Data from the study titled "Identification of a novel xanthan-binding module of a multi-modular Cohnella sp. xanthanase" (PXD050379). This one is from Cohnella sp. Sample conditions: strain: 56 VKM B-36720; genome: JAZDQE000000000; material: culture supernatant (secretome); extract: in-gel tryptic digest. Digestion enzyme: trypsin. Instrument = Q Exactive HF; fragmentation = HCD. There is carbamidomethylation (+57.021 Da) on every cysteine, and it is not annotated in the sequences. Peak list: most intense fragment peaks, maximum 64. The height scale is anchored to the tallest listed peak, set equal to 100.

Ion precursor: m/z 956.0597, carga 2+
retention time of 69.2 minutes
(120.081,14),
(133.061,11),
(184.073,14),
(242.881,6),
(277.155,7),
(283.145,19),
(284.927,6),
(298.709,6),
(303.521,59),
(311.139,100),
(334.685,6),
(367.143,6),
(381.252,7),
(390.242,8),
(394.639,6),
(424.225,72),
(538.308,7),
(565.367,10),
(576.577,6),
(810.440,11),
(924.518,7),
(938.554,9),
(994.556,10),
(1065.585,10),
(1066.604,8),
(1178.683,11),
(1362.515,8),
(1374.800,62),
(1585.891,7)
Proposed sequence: FYILPVIAALTTFVQSK
Estimated confidence: high
Molecular formula: C94H147N19O23
Calculated monoisotopic mass: 1910.0917 Da
Bonds covered: 7 of 16
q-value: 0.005
Source protein: YidC/Oxa1 family membrane protein insertase (KB449_31300, A0ABT6TRJ2)
Neutral mass: 1910.105 Da
Assigned peaks:
(120.081,14) = Imm-F,
(133.061,11) = unknown,
(184.073,14) = unknown,
(242.881,6) = unknown,
(277.155,7) = YI internal,
(283.145,19) = a2,
(284.927,6) = unknown,
(298.709,6) = unknown,
(303.521,59) = unknown,
(311.139,100) = b2,
(334.685,6) = unknown,
(367.143,6) = unknown,
(381.252,7) = PVIA internal,
(390.242,8) = YIL internal,
(394.639,6) = unknown,
(424.225,72) = b3,
(538.308,7) = unknown,
(565.367,10) = PVIAAL internal,
(576.577,6) = unknown,
(810.440,11) = y7,
(924.518,7) = unknown,
(938.554,9) = unknown,
(994.556,10) = y9,
(1065.585,10) = y10,
(1066.604,8) = unknown,
(1178.683,11) = y11,
(1362.515,8) = unknown,
(1374.800,62) = y13,
(1585.891,7) = unknown